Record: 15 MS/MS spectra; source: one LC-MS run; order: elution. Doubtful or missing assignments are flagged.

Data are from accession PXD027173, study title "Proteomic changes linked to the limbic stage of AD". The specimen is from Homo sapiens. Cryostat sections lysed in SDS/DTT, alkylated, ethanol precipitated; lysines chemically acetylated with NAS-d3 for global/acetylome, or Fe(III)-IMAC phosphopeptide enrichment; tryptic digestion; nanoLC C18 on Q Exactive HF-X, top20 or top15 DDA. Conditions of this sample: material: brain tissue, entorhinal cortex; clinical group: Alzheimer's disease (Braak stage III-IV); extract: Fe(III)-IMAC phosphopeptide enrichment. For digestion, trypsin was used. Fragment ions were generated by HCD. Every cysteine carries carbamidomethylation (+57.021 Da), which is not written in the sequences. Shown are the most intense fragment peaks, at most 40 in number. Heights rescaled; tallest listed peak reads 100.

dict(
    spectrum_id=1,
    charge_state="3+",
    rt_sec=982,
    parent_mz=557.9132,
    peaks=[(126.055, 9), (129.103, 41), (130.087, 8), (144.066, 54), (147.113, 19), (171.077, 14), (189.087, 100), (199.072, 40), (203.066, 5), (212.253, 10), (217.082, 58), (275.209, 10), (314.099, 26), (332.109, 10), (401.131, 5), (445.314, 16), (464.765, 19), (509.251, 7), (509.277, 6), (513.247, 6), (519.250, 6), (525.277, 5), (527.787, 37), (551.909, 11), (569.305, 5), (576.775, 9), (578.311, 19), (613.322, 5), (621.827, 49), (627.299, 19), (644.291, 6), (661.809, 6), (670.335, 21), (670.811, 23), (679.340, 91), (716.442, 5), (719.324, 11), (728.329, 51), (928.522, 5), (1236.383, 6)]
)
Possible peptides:
1. DTDSTGS[Phospho]PDRDGIKK | 99%
Bond coverage: 9 of 14
Order not fixed by the main ion series: D1-T2, G6-S7, P8-D9, R10-D11, G12-I13
Assignments:
mz,ion
147.11,y1+
275.21,y2+
445.31,y4+
716.44,y6+
928.52,y8+
464.77,y8++
576.78,y10++
627.30,y11++
670.81,y12++
728.33,y13++
217.08,b2+
332.11,b3+
129.10,y1-H2O+
130.09,y1-NH3+
527.79,y10-H3PO4++
578.31,y11-H3PO4++
621.83,y12-H3PO4++
661.81,y12-H2O++
679.34,y13-H3PO4++
719.32,y13-H2O++
199.07,b2-H2O+
314.10,b3-H2O+
401.13,b4-H2O+
189.09,a2+
551.91,prec-H2O+++
203.07,int. DS

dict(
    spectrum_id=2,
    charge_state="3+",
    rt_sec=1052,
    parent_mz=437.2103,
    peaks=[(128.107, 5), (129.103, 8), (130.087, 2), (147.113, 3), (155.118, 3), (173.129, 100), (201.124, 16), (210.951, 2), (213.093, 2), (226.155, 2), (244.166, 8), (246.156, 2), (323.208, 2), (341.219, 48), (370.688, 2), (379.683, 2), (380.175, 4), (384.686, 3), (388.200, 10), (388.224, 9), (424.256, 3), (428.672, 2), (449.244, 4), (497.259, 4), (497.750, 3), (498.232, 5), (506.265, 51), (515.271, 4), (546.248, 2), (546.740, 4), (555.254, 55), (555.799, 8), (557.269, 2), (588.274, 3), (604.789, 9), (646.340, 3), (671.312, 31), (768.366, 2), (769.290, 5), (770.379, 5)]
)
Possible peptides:
1. TVNSTRET[Phospho]PPK | 60%
2. TVNS[Phospho]TRETPPK | 25%
3. TVNST[Phospho]RETPPK | 15%
Positional isomers that this scan does not fully resolve.
From protein: Heterochromatin protein 1-binding protein 3 (HP1BP3, Q5SSJ5)
Position in protein: 44-54
Assignments for the leading candidate:
mz,ion
147.11,y1+
244.17,y2+
341.22,y3+
498.23,y8++
555.25,y9++
604.79,y10++
201.12,b2+
129.10,y1-H2O+
130.09,y1-NH3+
226.16,y2-H2O+
323.21,y3-H2O+
424.26,y4-H3PO4+
449.24,y8-H3PO4++
506.27,y9-H3PO4++
546.25,y9-H2O++
546.74,y9-NH3++
555.80,y10-H3PO4++
770.38,b7-H2O+
173.13,a2+

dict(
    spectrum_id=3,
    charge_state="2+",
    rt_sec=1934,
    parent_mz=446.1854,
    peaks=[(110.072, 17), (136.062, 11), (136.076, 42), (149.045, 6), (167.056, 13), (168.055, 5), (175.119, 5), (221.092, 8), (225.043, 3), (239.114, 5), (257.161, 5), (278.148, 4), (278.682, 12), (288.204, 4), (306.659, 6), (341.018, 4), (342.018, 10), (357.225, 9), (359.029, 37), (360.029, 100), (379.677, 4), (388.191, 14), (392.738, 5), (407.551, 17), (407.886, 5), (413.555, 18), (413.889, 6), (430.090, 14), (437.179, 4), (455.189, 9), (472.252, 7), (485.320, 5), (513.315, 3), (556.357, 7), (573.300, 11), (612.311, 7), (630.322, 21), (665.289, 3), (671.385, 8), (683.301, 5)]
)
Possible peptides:
1. YGTDLS[Phospho]R | 98%
Bond coverage: 2 of 6
From protein: Sodium/potassium-transporting ATPase subunit alpha-1 (ATP1A1, P05023)
Position in protein: 55-61
Order not fixed by the main ion series: Y1-G2, T3-S6
Assignments:
mz,ion
175.12,y1+
221.09,b2+
357.23,y3-H3PO4+
472.25,y4-H3PO4+
573.30,y5-H3PO4+
630.32,y6-H3PO4+
437.18,prec-H2O++
136.08,Y immonium

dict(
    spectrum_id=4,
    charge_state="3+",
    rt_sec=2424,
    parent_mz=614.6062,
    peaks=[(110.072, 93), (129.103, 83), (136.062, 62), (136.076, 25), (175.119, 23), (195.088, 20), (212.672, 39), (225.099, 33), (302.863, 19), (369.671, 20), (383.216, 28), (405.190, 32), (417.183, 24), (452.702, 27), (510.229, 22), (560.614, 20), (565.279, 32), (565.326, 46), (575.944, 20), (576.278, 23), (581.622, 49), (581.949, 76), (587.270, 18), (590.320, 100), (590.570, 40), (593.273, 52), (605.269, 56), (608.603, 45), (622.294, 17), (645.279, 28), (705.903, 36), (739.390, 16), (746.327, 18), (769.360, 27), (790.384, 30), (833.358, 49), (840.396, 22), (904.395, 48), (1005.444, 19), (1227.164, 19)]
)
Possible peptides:
1. HGS[Phospho]KYLATASTM[Oxidation]DHAR | 90%
2. HGSKY[Phospho]LATASTM[Oxidation]DHAR | 10%
Positional isomers that this scan does not fully resolve.
Bond coverage: 8 of 15
From protein: Myelin basic protein (MBP, P02686)
Position in protein: 144-159
Order not fixed by the main ion series: H1-G2, S3-A7, M12-D13, H14-A15
Assignments for the leading candidate:
mz,ion
175.12,y1+
383.22,y3+
645.28,y5+
746.33,y6+
833.36,y7+
417.18,y7++
904.40,y8+
452.70,y8++
1005.44,y9+
195.09,b2+
769.36,y7-CH4SO+
840.40,y8-CH4SO+
739.39,b7-H3PO4+
581.95,prec-H3PO4+++
593.27,prec-CH4SO+++
608.60,prec-H2O+++
110.07,H immonium
136.08,Y immonium

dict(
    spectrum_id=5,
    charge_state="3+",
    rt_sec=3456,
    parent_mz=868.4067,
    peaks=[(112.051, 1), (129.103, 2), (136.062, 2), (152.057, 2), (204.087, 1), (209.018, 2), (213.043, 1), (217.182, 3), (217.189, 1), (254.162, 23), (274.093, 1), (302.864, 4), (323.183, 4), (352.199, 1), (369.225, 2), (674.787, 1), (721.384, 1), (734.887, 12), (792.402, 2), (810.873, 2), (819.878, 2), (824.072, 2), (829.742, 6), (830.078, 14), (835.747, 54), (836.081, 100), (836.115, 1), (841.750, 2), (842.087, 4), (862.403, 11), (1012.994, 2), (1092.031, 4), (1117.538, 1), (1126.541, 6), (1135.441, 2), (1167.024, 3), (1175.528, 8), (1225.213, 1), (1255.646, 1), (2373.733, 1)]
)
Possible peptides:
1. RPS[Phospho]GTGTGPEDGRPSLGSPYGQPPR | 85%
2. anything else | 15%
Bond coverage: 7 of 24
From protein: PDZ and LIM domain protein 4 (PDLIM4, P50479)
Position in protein: 118-142
Order not fixed by the main ion series: R1-P2, G4-T5, G6-E10, G12-R13, P14-Q22, P23-R25
Assignments:
mz,ion
369.23,y3+
1255.65,y12+
734.89,y14++
792.40,y15++
1012.99,y20++
1092.03,y22++
1175.53,y23++
254.16,b2+
1135.44,b11+
674.79,b13++
352.20,y3-NH3+
1126.54,y23-H3PO4++
1167.02,y23-NH3++
323.18,b3-H3PO4+
1117.54,b23-H3PO4++
835.75,prec-H3PO4+++
862.40,prec-H2O+++
836.08,prec-H3PO4+++ iso1

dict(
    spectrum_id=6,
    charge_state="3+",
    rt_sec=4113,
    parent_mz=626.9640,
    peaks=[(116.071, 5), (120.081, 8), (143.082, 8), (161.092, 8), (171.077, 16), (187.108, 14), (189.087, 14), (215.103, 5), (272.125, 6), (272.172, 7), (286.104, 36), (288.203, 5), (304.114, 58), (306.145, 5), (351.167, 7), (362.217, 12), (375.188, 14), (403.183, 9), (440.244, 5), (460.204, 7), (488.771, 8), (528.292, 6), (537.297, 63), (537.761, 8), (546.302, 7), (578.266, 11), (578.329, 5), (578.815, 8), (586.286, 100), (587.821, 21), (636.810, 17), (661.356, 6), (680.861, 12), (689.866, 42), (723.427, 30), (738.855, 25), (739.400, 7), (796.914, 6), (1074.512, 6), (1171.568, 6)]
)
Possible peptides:
1. STDVGFTPPSS[Phospho]PPTRPR | 80%
2. STDVGFTPPS[Phospho]SPPTRPR | 15%
Positional isomers that this scan does not fully resolve.
From protein: Kinesin-like protein KIF21B (KIF21B, O75037)
Position in protein: 1231-1247
Assignments for the leading candidate:
mz,ion
272.17,y2+
723.43,y6+
362.22,y6++
1074.51,y9+
537.76,y9++
1171.57,y10+
586.29,y10++
636.81,y11++
738.86,y13++
189.09,b2+
304.11,b3+
403.18,b4+
460.20,b5+
440.24,y8-H3PO4++
488.77,y9-H3PO4++
537.30,y10-H3PO4++
587.82,y11-H3PO4++
661.36,y12-H3PO4++
689.87,y13-H3PO4++
739.40,y14-H3PO4++
796.91,y15-H3PO4++
171.08,b2-H2O+
286.10,b3-H2O+
161.09,a2+
375.19,a4+
187.11,int. DV-CO
215.10,int. DV
272.13,int. DVG
306.15,int. GFT
120.08,F immonium

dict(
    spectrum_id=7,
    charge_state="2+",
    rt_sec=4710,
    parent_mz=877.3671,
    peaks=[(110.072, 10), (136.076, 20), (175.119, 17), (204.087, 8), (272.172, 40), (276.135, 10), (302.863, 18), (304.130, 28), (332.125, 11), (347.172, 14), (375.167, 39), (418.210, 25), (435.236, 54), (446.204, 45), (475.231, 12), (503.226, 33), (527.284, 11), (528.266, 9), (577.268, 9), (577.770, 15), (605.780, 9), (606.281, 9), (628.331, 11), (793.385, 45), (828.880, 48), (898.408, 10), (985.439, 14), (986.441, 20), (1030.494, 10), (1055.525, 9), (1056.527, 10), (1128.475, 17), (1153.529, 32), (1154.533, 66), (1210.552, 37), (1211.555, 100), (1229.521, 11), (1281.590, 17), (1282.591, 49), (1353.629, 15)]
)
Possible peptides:
1. AS[Phospho]YAAGPASNYADPYR | 99%
Bond coverage: 7 of 15
From protein: Catenin delta-2 (CTNND2, Q9UQB3)
Position in protein: 489-504
Order not fixed by the main ion series: A1-A4, P7-A8, N10-D13, P14-Y15
Assignments:
mz,ion
175.12,y1+
435.24,y3+
898.41,y7+
985.44,y8+
1153.53,y10+
577.27,y10++
1210.55,y11+
605.78,y11++
1281.59,y12+
418.21,y3-NH3+
304.13,b3-H3PO4+
375.17,b4-H3PO4+
446.20,b5-H3PO4+
503.23,b6-H3PO4+
136.08,Y immonium
606.28,y11++ iso1

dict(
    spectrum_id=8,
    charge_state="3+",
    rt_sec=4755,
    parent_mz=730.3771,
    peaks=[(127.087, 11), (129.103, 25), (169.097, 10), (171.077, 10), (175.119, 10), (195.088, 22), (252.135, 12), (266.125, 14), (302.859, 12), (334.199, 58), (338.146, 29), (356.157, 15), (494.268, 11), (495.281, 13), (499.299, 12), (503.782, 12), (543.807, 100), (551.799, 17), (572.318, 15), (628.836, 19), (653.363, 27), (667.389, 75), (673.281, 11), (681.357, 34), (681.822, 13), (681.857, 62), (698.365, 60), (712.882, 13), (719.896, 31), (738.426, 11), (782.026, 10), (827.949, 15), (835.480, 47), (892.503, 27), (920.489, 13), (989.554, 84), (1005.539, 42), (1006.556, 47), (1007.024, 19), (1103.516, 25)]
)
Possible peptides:
1. KTSGPLS[Phospho]PPTGPPGPAPAGPAVR | 65%
2. KTS[Phospho]GPLSPPTGPPGPAPAGPAVR | 15%
3. KT[Phospho]SGPLSPPTGPPGPAPAGPAVR | 10%
Positional isomers that this scan does not fully resolve.
From protein: Tuberin (TSC2, P49815)
Position in protein: 658-680
Assignments for the leading candidate:
mz,ion
175.12,y1+
499.30,y5+
667.39,y7+
334.20,y7++
738.43,y8+
835.48,y9+
892.50,y10+
989.55,y11+
495.28,y11++
543.81,y12++
572.32,y13++
719.90,y16++
1103.52,b11+
653.36,b7-H3PO4+
1005.54,b11-H3PO4+
551.80,b12-H3PO4++
628.84,b14-H3PO4++
712.88,b16-H3PO4++
169.10,int. PA
252.14,int. GPP

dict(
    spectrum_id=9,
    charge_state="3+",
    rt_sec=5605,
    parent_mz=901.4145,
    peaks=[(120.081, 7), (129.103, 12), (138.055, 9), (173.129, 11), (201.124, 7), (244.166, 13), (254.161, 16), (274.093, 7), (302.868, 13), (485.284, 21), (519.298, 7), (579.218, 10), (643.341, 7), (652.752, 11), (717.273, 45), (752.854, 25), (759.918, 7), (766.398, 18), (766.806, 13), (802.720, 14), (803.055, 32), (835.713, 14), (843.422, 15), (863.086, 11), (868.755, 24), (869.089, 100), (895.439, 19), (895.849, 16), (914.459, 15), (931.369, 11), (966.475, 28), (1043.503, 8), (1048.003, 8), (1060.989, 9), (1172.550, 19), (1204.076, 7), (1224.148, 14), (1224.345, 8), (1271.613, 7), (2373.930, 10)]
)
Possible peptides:
1. T[Phospho]PSELHNDNFSLSTIAEGSHPNVR | 45%
2. TPS[Phospho]ELHNDNFSLSTIAEGSHPNVR | 10%
3. anything else | 45%
Positional isomers that this scan does not fully resolve.
Assignments for the leading candidate:
mz,ion
485.28,y4+
766.40,y7+
895.44,y8+
966.48,y9+
1048.00,y19++
1204.08,y22-NH3++
652.75,b11-H2O++
868.76,prec-H3PO4+++
120.08,F immonium

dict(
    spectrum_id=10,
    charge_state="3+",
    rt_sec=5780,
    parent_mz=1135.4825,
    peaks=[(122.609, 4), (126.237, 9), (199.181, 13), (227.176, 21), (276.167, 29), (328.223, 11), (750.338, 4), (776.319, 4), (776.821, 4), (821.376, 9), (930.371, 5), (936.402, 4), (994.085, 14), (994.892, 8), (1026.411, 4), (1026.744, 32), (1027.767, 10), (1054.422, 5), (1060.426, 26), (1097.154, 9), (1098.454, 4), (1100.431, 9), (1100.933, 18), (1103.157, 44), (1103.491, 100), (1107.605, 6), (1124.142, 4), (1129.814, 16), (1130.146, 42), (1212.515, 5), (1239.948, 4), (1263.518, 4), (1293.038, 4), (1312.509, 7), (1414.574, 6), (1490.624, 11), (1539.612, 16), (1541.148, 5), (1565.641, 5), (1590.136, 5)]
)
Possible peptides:
1. LLTPDEIKQS[Phospho]PDEFCHSDFEDASQGSDTR | 90%
Bond coverage: 10 of 28
From protein: BTB/POZ domain-containing protein KCTD16 (KCTD16, Q68DU8)
Position in protein: 121-149
Order not fixed by the main ion series: P4-S10, P11-C15, S17-D18, F19-E20, S23-D27, T28-R29
Assignments:
mz,ion
276.17,y2+
750.34,y7+
821.38,y8+
936.40,y9+
1212.52,y11+
1414.57,y13+
776.32,y14++
1100.43,y19++
1026.41,y26+++
227.18,b2+
328.22,b3+
1107.61,b10-H3PO4+
199.18,a2+
1129.81,prec-NH3+++
776.82,y14++ iso1
1100.93,y19++ iso1
1130.15,prec-NH3+++ iso1

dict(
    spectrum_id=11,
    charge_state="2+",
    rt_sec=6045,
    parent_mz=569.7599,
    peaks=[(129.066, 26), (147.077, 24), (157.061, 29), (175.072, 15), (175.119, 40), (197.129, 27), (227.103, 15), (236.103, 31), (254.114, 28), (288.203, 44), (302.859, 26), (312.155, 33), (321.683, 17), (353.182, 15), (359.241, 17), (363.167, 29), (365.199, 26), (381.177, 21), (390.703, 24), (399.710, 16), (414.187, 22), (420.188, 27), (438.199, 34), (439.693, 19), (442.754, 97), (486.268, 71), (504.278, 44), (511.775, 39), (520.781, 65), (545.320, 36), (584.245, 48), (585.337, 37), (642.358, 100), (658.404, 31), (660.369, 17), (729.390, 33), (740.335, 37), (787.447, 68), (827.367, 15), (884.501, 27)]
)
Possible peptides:
1. [Gln->pyro-Glu]-QLSSGVS[Phospho]EIR | 99%
Bond coverage: 5 of 9
From protein: Heat shock protein beta-1 (HSPB1, P04792)
Position in protein: 80-89
Order not fixed by the main ion series: Q1-S3, G5-V6, S7-E8
Assignments:
mz,ion
175.12,y1+
288.20,y2+
584.25,y4+
740.34,y6+
827.37,y7+
414.19,y7++
312.16,b3+
486.27,y4-H3PO4+
585.34,y5-H3PO4+
642.36,y6-H3PO4+
321.68,y6-H3PO4++
729.39,y7-H3PO4+
365.20,y7-H3PO4++
381.18,b4-H2O+
438.20,b5-H2O+
197.13,a2+
147.08,int. SS-CO
157.06,int. SS-H2O
175.07,int. SS

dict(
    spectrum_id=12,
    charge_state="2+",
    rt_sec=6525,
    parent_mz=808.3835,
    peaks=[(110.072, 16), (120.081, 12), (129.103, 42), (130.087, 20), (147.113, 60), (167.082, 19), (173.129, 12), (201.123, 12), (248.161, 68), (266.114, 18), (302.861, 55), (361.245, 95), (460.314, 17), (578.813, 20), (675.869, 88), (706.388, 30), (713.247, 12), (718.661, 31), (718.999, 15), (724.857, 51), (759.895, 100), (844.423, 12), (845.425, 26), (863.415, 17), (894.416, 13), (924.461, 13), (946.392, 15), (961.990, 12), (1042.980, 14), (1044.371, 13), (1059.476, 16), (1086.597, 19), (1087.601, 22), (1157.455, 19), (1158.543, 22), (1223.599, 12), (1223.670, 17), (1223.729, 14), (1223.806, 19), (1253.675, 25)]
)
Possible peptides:
1. [Gln->pyro-Glu]-QGPPS[Phospho]PCQQLVLTK | 90%
Bond coverage: 6 of 13
From protein: Rho GTPase-activating protein 39 (ARHGAP39, Q9C0H5)
Position in protein: 362-375
Order not fixed by the main ion series: Q1-P3, P4-S5, P6-L10
Assignments:
mz,ion
147.11,y1+
248.16,y2+
361.25,y3+
460.31,y4+
1086.60,y9+
266.11,b3+
129.10,y1-H2O+
130.09,y1-NH3+
1087.60,y9+ iso1

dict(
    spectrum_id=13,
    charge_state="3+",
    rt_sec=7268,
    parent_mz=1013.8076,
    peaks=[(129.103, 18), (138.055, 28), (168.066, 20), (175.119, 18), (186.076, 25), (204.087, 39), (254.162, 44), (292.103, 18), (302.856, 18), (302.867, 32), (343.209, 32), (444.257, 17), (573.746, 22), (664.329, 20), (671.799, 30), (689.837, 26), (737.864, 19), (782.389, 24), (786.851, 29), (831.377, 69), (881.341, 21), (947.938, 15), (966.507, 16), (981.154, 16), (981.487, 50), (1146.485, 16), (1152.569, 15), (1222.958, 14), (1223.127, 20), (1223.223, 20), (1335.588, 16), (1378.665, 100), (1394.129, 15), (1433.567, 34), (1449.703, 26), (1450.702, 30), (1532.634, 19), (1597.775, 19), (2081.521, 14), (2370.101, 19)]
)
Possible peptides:
1. RPSGSQHS[Phospho]PSLQTFAPEADGTIFFPER | 60%
2. RPSGS[Phospho]QHSPSLQTFAPEADGTIFFPER | 10%
3. RPS[Phospho]GSQHSPSLQTFAPEADGTIFFPER | 10%
4. anything else | 20%
Positional isomers that this scan does not fully resolve.
From protein: Rho GTPase-activating protein 39 (ARHGAP39, Q9C0H5)
Position in protein: 244-270
Assignments for the leading candidate:
mz,ion
175.12,y1+
966.51,y8+
1152.57,y10+
1378.67,y12+
689.84,y12++
1449.70,y13+
254.16,b2+
671.80,b12++
831.38,b15++
786.85,b14-H2O++
782.39,b15-H3PO4++
981.15,prec-H3PO4+++
981.49,prec-H3PO4+++ iso1
1450.70,y13+ iso1

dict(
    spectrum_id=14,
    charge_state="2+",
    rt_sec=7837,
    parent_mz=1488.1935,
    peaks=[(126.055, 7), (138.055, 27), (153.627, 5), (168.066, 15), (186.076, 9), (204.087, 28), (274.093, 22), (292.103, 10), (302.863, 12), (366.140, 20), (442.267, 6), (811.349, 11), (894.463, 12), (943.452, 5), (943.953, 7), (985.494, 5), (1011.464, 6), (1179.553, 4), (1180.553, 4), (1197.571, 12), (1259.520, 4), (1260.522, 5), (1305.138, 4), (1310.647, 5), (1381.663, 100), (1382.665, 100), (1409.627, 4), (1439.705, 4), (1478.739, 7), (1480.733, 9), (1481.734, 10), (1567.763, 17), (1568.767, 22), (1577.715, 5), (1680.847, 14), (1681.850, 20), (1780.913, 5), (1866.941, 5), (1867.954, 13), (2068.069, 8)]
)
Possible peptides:
1. S[Phospho]LSPEDAESLSVLSVPSPDTANQEPTPK | 50%
2. SLS[Phospho]PEDAESLSVLSVPSPDTANQEPTPK | 35%
3. anything else | 15%
Positional isomers that this scan does not fully resolve.
From protein: Microtubule-associated protein 1A (MAP1A, P78559)
Position in protein: 1144-1171
Assignments for the leading candidate:
mz,ion
442.27,y4+
985.49,y9+
1197.57,y11+
1381.66,y13+
1480.73,y14+
1567.76,y15+
1680.85,y16+
1866.94,y18+
1180.55,y11-NH3+
811.35,b8-H3PO4+
1011.46,b10-H3PO4+
1310.65,b13-H3PO4+
1382.67,y13+ iso1
1481.73,y14+ iso1
1568.77,y15+ iso1
1681.85,y16+ iso1

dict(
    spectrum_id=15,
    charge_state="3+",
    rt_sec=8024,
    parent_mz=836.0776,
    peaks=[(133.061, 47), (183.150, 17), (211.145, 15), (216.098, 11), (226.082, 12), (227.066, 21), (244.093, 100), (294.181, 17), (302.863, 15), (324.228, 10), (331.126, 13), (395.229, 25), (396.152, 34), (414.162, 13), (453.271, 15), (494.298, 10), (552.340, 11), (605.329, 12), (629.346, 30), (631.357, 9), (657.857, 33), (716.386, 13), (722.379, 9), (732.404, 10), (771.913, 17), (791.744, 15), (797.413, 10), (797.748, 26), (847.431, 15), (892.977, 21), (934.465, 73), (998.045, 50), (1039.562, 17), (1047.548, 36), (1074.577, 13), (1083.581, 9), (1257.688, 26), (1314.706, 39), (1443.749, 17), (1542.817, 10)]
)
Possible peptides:
1. DQST[Phospho]PIIEVEGPLLSDTHVTFK | 98%
Bond coverage: 16 of 21
From protein: Nuclear receptor subfamily 2 group C member 2 (NR2C2, P49116)
Position in protein: 349-370
Order not fixed by the main ion series: D1-Q2, P5-I6, I7-E8, P12-L13, F21-K22
Assignments:
mz,ion
294.18,y2+
395.23,y3+
494.30,y4+
631.36,y5+
732.40,y6+
847.43,y7+
934.47,y8+
1047.55,y9+
1257.69,y11+
629.35,y11++
1314.71,y12+
657.86,y12++
1443.75,y13+
722.38,y13++
1542.82,y14+
771.91,y14++
892.98,y16++
998.05,y18++
244.09,b2+
331.13,b3+
1039.56,y19-H3PO4++
226.08,b2-H2O+
227.07,b2-NH3+
414.16,b4-H3PO4+
216.10,a2+
183.15,int. PI-CO
211.15,int. PI
324.23,int. PII
453.27,int. PIIE
552.34,int. PIIEV